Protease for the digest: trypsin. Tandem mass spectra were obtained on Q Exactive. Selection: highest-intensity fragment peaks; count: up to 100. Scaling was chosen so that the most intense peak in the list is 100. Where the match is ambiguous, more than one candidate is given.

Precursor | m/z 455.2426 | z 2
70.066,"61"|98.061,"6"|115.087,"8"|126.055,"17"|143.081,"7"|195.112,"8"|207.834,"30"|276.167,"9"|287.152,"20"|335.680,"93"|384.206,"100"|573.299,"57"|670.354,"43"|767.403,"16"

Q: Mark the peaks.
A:
y2+ 276.167
y5+ 573.299
y5++ 287.152
y6+ 670.354
y6++ 335.680
y7+ 767.403
y7++ 384.206
b2+ 143.081
a2+ 115.087
int PP 195.112
imm P 70.066

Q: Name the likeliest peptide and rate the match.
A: AAPPPAETR
Probability: 0.99